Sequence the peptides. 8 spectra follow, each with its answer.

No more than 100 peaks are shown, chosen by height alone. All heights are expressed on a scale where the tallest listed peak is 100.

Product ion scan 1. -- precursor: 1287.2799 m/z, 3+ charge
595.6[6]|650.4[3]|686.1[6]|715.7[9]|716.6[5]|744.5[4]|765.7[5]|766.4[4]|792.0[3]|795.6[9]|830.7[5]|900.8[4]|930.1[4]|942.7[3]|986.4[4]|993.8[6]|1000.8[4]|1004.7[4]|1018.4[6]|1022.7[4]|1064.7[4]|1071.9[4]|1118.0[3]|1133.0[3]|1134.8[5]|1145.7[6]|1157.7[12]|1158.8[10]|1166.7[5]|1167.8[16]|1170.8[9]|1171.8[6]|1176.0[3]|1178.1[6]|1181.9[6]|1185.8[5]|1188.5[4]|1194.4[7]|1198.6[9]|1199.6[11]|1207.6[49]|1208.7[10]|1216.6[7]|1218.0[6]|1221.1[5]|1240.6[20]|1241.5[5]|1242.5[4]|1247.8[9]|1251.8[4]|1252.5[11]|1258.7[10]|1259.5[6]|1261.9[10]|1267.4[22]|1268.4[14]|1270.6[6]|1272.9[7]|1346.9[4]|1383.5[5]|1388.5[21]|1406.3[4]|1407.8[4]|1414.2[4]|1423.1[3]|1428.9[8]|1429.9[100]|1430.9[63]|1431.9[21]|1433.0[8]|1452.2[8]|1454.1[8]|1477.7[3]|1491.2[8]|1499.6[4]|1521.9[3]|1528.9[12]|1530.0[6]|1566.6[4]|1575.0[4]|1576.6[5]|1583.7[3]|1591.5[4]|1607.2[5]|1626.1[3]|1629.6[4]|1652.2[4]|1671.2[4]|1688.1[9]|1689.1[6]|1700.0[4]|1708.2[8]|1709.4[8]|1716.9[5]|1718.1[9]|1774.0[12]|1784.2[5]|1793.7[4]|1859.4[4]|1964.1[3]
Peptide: SLNLPSSEENVQEFLDSLGGNTVPFDQFAEYAVSR
How sure: good
Theoretical neutral mass: 3858.8224 Da | Backbone bonds with an ion: 10 of 34
Fragment assignments:
715.7 → y12++
795.6 → y7
942.7 → y8
1157.7 → b22-H2O++
1166.7 → b22++
1170.8 → b11
1171.8 → b11 isotope
1185.8 → y10
1429.9 → y12
1430.9 → y12 isotope
1452.2 → y26++
1528.9 → y13
1530.0 → y13 isotope
1575.0 → b14
1688.1 → b15
1689.1 → b15 isotope
1716.9 → y31++

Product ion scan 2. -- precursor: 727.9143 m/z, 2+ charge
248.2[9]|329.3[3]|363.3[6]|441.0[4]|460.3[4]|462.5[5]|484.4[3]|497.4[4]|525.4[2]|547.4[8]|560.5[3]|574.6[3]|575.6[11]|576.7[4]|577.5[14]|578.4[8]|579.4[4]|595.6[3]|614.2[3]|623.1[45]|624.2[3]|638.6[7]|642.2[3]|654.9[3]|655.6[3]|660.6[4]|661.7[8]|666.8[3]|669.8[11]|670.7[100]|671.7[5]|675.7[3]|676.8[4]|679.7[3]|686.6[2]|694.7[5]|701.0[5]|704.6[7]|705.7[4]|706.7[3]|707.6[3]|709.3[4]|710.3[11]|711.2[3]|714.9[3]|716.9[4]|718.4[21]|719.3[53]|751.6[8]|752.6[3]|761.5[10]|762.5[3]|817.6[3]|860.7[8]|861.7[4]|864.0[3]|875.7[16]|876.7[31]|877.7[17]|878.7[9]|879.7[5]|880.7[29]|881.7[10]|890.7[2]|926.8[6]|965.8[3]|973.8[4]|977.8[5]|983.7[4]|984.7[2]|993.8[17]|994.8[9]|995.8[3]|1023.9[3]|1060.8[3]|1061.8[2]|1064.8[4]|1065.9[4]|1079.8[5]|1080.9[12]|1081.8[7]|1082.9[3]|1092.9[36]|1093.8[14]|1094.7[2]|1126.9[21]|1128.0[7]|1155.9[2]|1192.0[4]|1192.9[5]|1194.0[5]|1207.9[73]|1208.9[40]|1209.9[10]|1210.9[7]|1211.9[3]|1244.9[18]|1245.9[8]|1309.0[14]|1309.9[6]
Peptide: DGRPVLIELVDTK
How sure: firm
Theoretical neutral mass: 1453.8140 Da | Backbone bonds with an ion: 10 of 12
Fragment assignments:
248.2 → y2
329.3 → b3
462.5 → y4
525.4 → b5
575.6 → y5
576.7 → y5 isotope
638.6 → b6
661.7 → y12-H2O++
670.7 → y12++
686.6 → y6-H2O
704.6 → y6
705.7 → y6 isotope
719.3 → p-H2O++
751.6 → b7
752.6 → b7 isotope
817.6 → y7
880.7 → b8
881.7 → b8 isotope
965.8 → a9
993.8 → b9
994.8 → b9 isotope
1064.8 → a10
1092.9 → b10
1093.8 → b10 isotope
1126.9 → y10
1128.0 → y10 isotope
1207.9 → b11
1208.9 → b11 isotope
1309.0 → b12
1309.9 → b12 isotope

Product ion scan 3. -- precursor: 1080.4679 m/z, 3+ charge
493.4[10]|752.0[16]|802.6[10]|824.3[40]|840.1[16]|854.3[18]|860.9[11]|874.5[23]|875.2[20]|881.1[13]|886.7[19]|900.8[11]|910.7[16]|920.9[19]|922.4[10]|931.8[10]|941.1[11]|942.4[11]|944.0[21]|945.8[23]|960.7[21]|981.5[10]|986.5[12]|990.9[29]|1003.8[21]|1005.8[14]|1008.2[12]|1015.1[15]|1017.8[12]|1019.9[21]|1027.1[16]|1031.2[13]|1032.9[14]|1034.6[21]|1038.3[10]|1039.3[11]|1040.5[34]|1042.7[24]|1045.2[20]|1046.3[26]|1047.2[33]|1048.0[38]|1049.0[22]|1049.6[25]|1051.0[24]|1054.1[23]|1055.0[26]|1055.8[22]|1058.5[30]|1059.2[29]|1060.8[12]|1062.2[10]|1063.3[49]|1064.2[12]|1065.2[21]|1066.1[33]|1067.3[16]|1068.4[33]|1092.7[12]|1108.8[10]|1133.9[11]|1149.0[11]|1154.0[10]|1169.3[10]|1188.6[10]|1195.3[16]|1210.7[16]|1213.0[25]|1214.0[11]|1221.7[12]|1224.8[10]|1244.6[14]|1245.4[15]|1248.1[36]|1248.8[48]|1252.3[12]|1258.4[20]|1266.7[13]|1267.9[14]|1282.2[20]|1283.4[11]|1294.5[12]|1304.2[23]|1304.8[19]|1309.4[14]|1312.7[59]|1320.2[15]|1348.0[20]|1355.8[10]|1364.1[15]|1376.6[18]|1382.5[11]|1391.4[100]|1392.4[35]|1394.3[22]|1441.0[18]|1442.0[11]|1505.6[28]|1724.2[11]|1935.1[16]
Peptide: TEEVSAQAEEFEAATPETMHETDNVSSGDK
How sure: firm
Theoretical neutral mass: 3238.3732 Da | Backbone bonds with an ion: 14 of 29 | Organism: Selaginella moellendorffii
Fragment assignments:
493.4 → y5
824.3 → y15++
874.5 → y16++
910.7 → b17++
922.4 → y9
1047.2 → y29+++
1188.6 → y11
1213.0 → y22++
1221.7 → b11
1248.1 → y23++
1267.9 → b23++
1348.0 → y25++
1391.4 → y26++
1441.0 → y27++

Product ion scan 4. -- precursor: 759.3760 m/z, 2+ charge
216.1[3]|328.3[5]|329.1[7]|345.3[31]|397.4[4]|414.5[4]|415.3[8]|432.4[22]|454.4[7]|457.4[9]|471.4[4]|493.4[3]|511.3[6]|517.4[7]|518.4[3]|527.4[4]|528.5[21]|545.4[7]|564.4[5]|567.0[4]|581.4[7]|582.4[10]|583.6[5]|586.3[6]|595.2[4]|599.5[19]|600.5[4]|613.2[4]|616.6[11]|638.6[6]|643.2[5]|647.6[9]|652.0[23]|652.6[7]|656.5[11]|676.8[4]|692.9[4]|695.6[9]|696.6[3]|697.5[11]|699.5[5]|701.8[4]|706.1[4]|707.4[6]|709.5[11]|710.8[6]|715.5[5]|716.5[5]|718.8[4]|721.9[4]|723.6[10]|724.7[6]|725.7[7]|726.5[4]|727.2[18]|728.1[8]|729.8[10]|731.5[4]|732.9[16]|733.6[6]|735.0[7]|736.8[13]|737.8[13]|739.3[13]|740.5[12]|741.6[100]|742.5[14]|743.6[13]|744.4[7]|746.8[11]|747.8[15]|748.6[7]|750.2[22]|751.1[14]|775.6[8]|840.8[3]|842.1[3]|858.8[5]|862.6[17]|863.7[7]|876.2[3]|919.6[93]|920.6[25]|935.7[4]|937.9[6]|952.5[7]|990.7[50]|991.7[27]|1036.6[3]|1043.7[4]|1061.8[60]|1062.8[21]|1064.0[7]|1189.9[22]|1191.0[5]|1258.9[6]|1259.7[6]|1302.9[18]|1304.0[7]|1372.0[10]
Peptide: SQLQAAGSQEEELK
How sure: firm
Theoretical neutral mass: 1516.7369 Da | Backbone bonds with an ion: 9 of 13 | Organism: Selaginella moellendorffii
Fragment assignments:
457.4 → b4
511.3 → b5-NH3
518.4 → y4
528.5 → b5
581.4 → b6-H2O
582.4 → b6-NH3
599.5 → b6
600.5 → b6 isotope
638.6 → b7-H2O
647.6 → y5
652.0 → y12++
656.5 → b7
726.5 → b8-NH3
743.6 → b8
744.4 → b8 isotope
775.6 → y6
862.6 → y7
863.7 → y7 isotope
919.6 → y8
920.6 → y8 isotope
990.7 → y9
991.7 → y9 isotope
1043.7 → y10-H2O
1061.8 → y10
1062.8 → y10 isotope
1258.9 → b12
1302.9 → y12
1304.0 → y12 isotope

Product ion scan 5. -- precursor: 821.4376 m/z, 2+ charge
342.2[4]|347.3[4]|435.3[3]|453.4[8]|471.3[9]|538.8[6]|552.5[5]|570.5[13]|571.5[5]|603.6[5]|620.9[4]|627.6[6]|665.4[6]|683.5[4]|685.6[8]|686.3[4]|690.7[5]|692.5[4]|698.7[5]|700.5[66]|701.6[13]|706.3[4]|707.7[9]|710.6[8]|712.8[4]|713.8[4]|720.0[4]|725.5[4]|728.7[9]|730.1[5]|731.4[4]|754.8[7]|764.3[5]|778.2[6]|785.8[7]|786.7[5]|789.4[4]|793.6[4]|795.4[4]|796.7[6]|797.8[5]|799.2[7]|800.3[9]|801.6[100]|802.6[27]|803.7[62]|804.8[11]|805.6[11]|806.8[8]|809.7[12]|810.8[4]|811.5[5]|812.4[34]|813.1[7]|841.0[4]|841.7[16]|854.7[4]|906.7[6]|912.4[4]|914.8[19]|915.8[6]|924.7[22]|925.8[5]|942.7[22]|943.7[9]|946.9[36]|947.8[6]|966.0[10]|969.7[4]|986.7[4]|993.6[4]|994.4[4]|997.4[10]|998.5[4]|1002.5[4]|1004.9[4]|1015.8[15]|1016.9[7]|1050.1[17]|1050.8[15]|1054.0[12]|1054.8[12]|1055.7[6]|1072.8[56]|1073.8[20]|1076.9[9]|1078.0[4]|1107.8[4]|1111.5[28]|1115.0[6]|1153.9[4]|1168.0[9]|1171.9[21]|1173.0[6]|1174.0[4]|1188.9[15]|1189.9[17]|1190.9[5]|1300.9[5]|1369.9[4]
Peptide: EVLEVGTLTPAELDR
How sure: firm
Theoretical neutral mass: 1640.8621 Da | Backbone bonds with an ion: 9 of 14
Fragment assignments:
453.4 → b4-H2O
471.3 → b4
552.5 → b5-H2O
570.5 → b5
571.5 → b5 isotope
603.6 → y5
627.6 → b6
683.5 → y6-NH3
700.5 → y6
701.6 → y6 isotope
707.7 → y13++
710.6 → b7-H2O
728.7 → b7
801.6 → y7
802.6 → y7 isotope
812.4 → p-H2O++
841.7 → b8
914.8 → y8
915.8 → y8 isotope
924.7 → b9-H2O
925.8 → b9-H2O isotope
942.7 → b9
943.7 → b9 isotope
1015.8 → y9
1016.9 → y9 isotope
1054.8 → y10-H2O
1072.8 → y10
1073.8 → y10 isotope
1153.9 → y11-H2O
1171.9 → y11
1173.0 → y11 isotope
1300.9 → y12

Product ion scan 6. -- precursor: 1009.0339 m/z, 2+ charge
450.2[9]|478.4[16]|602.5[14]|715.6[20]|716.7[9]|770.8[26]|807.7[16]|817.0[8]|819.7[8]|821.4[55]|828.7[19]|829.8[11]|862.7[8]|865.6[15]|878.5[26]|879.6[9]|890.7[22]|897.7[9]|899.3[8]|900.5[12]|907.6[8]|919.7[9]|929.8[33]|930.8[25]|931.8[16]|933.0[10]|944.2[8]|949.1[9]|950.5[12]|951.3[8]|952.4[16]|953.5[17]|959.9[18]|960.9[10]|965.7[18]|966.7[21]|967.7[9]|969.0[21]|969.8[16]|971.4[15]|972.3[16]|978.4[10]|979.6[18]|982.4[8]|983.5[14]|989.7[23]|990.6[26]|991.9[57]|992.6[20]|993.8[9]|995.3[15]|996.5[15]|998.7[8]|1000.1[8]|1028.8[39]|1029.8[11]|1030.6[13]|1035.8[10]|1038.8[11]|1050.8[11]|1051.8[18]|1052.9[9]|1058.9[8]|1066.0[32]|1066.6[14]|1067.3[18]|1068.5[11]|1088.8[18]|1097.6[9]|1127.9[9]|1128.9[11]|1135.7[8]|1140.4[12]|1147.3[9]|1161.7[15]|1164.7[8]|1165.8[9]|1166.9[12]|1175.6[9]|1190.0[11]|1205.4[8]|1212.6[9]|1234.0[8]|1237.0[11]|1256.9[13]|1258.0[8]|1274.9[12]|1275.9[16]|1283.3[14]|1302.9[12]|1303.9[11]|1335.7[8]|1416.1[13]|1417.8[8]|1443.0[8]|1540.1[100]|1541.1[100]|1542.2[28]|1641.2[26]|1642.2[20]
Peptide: GYGVTPDAEVVTLLEQVAR
How sure: firm
Theoretical neutral mass: 2016.0528 Da | Backbone bonds with an ion: 11 of 18 | Organism: Selaginella moellendorffii
Fragment assignments:
478.4 → b5
602.5 → y5
715.6 → y6
716.7 → y6 isotope
770.8 → y14++
821.4 → y15++
828.7 → y7
829.8 → y7 isotope
862.7 → a9
890.7 → b9
899.3 → y17++
929.8 → y8
930.8 → y8 isotope
989.7 → b10
1000.1 → p-H2O++
1028.8 → y9
1029.8 → y9 isotope
1088.8 → b11
1127.9 → y10
1190.0 → b12
1256.9 → y11
1258.0 → y11 isotope
1302.9 → b13
1303.9 → b13 isotope
1416.1 → b14
1443.0 → y13
1540.1 → y14
1541.1 → y14 isotope
1641.2 → y15
1642.2 → y15 isotope

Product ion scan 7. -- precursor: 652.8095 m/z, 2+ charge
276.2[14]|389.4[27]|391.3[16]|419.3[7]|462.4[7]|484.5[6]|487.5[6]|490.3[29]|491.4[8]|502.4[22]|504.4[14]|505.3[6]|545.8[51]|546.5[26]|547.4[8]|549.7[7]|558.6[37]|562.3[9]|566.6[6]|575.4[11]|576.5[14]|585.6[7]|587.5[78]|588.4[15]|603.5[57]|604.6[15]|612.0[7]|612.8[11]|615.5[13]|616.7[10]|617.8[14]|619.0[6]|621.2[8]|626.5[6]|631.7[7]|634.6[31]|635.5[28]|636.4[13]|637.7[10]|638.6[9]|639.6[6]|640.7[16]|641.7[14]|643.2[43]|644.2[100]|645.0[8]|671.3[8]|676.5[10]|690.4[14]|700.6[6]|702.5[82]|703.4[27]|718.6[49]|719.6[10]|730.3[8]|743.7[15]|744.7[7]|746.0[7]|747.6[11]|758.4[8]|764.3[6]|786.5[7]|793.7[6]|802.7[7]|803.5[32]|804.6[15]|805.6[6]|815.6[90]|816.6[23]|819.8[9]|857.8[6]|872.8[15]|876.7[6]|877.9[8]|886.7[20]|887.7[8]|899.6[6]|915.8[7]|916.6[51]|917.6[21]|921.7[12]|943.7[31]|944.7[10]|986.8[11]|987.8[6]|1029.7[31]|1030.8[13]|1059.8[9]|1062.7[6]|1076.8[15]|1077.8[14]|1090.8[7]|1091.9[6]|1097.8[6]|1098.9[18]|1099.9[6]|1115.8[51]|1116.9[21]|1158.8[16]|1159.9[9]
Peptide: VDFGALDPDEAR
How sure: firm
Theoretical neutral mass: 1303.6044 Da | Backbone bonds with an ion: 7 of 11
Fragment assignments:
391.3 → a4
419.3 → b4
462.4 → a5
490.3 → y4 or b5
545.8 → y10++
585.6 → b6-H2O
587.5 → y5
588.4 → y5 isotope
603.5 → b6
604.6 → b6 isotope
644.2 → p-H2O++
700.6 → b7-H2O
702.5 → y6
703.4 → y6 isotope
718.6 → b7
719.6 → b7 isotope
815.6 → y7
816.6 → y7 isotope
886.7 → y8
887.7 → y8 isotope
943.7 → y9
944.7 → y9 isotope
1059.8 → b10

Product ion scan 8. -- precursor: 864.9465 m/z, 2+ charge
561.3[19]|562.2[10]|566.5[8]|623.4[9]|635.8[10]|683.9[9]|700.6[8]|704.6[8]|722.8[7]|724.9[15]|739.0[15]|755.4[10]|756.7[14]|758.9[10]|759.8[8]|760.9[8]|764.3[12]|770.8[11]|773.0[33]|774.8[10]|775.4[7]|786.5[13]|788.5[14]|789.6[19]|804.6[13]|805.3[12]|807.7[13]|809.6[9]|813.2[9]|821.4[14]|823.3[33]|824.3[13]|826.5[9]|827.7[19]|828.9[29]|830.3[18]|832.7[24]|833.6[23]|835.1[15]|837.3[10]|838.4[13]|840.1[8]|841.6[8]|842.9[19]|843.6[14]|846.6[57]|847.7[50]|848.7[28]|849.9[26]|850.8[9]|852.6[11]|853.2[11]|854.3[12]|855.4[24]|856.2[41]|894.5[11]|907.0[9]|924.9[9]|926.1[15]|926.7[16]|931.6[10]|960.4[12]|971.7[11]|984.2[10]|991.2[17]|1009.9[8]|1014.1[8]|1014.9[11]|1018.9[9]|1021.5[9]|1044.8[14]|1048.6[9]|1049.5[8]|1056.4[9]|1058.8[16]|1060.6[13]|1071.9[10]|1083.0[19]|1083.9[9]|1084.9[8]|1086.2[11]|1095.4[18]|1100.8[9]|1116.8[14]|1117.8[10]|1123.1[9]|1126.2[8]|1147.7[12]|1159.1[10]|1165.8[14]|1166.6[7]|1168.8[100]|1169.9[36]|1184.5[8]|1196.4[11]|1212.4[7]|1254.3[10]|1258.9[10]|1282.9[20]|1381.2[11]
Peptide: AVEFNPFTSIFDTLK
How sure: firm
Theoretical neutral mass: 1727.8770 Da | Backbone bonds with an ion: 4 of 14
Fragment assignments:
561.3 → b5
562.2 → b5 isotope
623.4 → y5
788.5 → b7-NH3
823.3 → y7
824.3 → y7 isotope
856.2 → p-H2O++
1168.8 → y10
1169.9 → y10 isotope
1282.9 → y11

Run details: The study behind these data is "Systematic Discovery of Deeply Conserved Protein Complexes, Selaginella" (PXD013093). This sample is of Selaginella moellendorffii origin. The digestion used trypsin. These spectra were measured on Orbitrap Fusion Lumos. Fragment masses are of low resolution, good to about 0.5 m/z.